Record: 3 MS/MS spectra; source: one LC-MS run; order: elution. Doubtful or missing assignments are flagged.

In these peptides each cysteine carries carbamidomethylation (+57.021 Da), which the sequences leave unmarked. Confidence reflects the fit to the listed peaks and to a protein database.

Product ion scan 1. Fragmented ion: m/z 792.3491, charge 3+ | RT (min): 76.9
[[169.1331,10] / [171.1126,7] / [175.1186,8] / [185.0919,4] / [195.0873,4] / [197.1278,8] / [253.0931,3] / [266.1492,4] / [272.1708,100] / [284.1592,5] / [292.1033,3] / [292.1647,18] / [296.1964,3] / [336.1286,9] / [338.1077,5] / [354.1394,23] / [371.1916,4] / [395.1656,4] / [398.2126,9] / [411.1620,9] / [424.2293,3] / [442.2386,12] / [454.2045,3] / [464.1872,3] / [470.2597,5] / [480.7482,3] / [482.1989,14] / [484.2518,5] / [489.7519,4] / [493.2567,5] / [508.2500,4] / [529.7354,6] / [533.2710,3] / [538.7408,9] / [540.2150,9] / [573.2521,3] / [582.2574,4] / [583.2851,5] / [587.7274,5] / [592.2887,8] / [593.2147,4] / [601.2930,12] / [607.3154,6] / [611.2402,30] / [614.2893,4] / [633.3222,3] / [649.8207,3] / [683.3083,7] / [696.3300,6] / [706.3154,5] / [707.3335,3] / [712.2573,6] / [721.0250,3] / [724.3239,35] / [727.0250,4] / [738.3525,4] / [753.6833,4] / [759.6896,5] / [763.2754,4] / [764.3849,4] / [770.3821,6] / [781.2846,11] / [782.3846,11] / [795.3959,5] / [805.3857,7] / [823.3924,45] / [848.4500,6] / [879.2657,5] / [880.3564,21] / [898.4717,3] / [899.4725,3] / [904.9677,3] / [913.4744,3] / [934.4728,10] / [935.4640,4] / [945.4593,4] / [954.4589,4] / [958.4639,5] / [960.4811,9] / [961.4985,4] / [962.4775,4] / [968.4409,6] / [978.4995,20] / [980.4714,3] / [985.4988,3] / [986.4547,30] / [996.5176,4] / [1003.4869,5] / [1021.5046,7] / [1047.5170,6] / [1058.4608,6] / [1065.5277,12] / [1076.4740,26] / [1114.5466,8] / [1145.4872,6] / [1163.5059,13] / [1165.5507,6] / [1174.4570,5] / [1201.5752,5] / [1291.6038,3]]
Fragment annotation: 175.1186 is y1, 272.1708 is y2, 540.2150 is y4, 712.2573 is y6, 879.2657 is y7, 1174.4570 is y10, 587.7274 is y10++, 354.1394 is b3, 411.1620 is b4, 482.1989 is b5, 611.2402 is b6, 724.3239 is b7, 823.3924 is b8, 986.4547 is b9, 1114.5466 is b10, 1201.5752 is b11, 601.2930 is b11++, 649.8207 is b12++, 442.2386 is y4-H3PO4, 614.2893 is y6-H3PO4, 781.2846 is y7-H3PO4, 880.3564 is y8-H3PO4, 1076.4740 is y10-H3PO4, 538.7408 is y10-H3PO4++, 1163.5059 is y11-H3PO4, 582.2574 is y11-H3PO4++, 1291.6038 is y12-H3PO4, 336.1286 is b3-H2O, 464.1872 is b5-H2O, 706.3154 is b7-H2O, 805.3857 is b8-H2O, 968.4409 is b9-H2O, 592.2887 is b11-H2O++, 454.2045 is a5, 696.3300 is a7, 795.3959 is a8, 958.4639 is a9, 759.6896 is precursor-H3PO4+++, 169.1331 is PV-CO internal, 185.0919 is SP internal, 195.0873 is HG internal, 197.1278 is PV internal, 253.0931 is DH internal, 266.1492 is SPV-H2O internal, 284.1592 is SPV internal, 292.1647 is YK internal, 296.1964 is PVV internal, 371.1916 is GAEI internal, 395.1656 is HGAE internal
Peptide call: TDHGAEIVYKSPVVS(ph)GDTS(ph)PR [95%]
Elemental formula: C95H153N27O40P2 | Intensity explained: 68%

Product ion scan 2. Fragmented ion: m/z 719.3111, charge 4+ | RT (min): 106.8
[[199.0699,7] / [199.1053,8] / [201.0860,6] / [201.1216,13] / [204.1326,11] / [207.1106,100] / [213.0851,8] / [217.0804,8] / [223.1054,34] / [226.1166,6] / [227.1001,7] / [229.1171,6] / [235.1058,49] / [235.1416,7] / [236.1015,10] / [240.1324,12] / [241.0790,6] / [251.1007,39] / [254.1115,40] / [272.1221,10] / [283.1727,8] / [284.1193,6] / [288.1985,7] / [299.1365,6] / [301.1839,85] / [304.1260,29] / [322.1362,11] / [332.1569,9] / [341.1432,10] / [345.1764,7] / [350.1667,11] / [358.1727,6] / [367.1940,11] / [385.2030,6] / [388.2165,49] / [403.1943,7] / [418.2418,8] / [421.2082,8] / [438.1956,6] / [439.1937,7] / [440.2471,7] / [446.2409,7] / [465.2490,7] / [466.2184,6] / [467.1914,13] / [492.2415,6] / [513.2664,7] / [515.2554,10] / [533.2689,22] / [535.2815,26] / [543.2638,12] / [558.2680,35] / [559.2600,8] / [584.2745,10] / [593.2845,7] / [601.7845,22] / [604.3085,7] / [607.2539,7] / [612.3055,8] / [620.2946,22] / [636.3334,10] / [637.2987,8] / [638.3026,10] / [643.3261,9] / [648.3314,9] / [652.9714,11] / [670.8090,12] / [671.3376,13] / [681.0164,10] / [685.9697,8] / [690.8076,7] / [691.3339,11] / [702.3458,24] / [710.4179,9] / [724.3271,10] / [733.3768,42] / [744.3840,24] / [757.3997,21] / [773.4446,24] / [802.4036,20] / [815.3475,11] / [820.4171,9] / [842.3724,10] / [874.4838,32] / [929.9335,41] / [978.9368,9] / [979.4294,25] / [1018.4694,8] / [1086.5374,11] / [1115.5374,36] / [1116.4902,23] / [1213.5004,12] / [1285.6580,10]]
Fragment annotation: 204.1326 is y2, 301.1839 is y3, 388.2165 is y4, 535.2815 is y5, 636.3334 is y6, 733.3768 is y7, 367.1940 is y7++, 1213.5004 is y11, 607.2539 is y11++, 235.1058 is b2, 322.1362 is b3, 283.1727 is y3-H2O, 802.4036 is y8-H3PO4, 1018.4694 is y10-H3PO4, 558.2680 is y11-H3PO4++, 601.7845 is y12-H3PO4++, 304.1260 is b3-H2O, 467.1914 is b4-H2O, 724.3271 is b7-H2O, 207.1106 is a2, 199.0699 is SE-H2O internal, 199.1053 is PT internal, 201.1216 is LS internal, 217.0804 is SE internal, 223.1054 is YS-CO internal, 251.1007 is YS internal, 254.1115 is SPS-H2O internal, 272.1221 is SPS internal, 332.1569 is FSP internal, 345.1764 is VASS internal, 350.1667 is SYV internal, 385.2030 is LSPS internal
Peptide call: AYSYVASSS(ph)PPLSPSSPSES(ph)PTFSPGK [30%]; or AYSYVASSSPPLS(ph)PSSPSES(ph)PTFSPGK [20%]; or AYSYVASSS(ph)PPLSPSSPS(ph)ESPTFSPGK [15%]; or AYSYVASSSPPLS(ph)PSSPS(ph)ESPTFSPGK [10%]
Localization is not certain.

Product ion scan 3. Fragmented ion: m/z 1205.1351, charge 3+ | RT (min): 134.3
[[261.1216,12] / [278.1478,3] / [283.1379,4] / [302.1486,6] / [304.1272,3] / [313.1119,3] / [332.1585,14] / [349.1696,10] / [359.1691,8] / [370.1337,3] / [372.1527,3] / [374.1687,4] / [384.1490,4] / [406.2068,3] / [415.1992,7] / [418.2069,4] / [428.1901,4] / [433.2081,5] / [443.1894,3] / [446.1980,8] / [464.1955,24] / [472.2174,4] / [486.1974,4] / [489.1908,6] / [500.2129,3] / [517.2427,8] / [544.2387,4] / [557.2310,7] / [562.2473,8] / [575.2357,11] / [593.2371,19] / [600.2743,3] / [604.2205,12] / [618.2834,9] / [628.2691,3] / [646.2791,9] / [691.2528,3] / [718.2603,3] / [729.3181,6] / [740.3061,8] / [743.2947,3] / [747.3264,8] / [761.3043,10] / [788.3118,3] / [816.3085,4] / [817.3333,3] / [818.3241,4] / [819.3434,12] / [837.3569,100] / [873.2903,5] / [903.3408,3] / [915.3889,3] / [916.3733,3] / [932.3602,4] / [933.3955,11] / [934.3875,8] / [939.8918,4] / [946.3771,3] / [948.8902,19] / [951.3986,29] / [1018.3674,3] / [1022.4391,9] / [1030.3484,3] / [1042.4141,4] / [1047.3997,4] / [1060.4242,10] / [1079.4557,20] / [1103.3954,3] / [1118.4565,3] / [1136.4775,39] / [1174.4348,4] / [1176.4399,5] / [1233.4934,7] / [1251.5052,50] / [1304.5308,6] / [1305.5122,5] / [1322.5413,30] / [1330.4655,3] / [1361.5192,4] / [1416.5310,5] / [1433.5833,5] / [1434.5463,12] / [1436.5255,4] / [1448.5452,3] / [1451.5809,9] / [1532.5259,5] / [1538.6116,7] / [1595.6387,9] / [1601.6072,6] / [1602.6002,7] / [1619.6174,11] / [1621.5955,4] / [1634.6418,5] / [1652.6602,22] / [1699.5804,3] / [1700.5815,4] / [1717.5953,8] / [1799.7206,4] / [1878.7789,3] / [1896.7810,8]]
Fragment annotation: no ion series assigned
Peptide call: unknown

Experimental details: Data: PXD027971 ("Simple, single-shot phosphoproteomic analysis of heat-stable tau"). Species listed for the study: Macaca mulatta and Rattus norvegicus. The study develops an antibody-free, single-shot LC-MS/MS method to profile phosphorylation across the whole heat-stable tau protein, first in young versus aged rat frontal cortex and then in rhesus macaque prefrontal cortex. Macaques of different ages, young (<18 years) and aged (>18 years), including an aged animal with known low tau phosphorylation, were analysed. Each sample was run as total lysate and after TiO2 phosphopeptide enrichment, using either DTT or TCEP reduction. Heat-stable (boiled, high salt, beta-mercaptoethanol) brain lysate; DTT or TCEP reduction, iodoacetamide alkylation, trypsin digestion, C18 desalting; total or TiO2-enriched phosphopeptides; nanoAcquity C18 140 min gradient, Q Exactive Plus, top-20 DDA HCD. Digestion: trypsin.